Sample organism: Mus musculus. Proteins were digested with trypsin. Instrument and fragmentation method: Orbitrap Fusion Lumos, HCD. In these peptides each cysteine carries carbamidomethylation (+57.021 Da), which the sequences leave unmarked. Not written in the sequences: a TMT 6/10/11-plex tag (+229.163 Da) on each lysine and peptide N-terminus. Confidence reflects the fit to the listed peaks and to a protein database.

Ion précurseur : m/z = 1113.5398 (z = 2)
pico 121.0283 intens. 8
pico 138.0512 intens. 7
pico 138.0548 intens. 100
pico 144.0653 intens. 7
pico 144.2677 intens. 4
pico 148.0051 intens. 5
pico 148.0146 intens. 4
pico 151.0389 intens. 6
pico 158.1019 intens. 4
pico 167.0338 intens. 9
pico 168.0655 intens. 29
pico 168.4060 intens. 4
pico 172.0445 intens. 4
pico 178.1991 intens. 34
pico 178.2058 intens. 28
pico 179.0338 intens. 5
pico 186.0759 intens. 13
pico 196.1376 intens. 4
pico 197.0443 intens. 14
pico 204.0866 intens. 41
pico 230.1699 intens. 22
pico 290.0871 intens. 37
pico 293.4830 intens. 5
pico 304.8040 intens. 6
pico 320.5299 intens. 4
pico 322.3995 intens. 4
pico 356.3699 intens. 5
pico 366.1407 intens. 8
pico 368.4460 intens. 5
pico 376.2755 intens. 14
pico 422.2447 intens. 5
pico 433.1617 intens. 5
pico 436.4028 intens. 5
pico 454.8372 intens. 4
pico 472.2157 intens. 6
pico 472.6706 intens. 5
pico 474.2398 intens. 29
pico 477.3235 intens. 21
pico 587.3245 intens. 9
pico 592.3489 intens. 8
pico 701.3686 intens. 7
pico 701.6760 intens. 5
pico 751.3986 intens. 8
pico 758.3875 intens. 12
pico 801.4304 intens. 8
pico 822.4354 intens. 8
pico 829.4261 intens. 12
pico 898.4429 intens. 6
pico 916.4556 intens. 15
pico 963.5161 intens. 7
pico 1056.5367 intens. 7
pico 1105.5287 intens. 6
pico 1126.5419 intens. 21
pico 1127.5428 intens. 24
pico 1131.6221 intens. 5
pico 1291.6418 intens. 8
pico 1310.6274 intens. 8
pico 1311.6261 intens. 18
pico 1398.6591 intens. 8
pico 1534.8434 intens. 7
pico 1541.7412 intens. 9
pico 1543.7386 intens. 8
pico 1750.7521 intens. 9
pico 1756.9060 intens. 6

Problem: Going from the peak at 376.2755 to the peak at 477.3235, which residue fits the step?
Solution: The gap equals 101.0480 and corresponds to threonine (T), which has a residue mass of 101.0477.

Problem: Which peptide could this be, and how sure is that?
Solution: EDLNGASPSPGGCYDTK (confidence 99%)

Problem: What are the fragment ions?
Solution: tag ion 230.1699; y1 376.2755; b2 474.2398; y2 477.3235; b3 587.3245; y3 592.3489; b4 701.3686; b5 758.3875; a6 801.4304; b6 829.4261; b7-H2O 898.4429; b7 916.4556; y8 1126.5419; y8 isotope 1127.5428; y10 1310.6274; b12 1311.6261

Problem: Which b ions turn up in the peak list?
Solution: b2, b3, b4, b5, b6, b7 and b12.

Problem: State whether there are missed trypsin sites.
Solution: No missed cleavages.

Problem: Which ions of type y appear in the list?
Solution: y1, y2, y3, y8 and y10.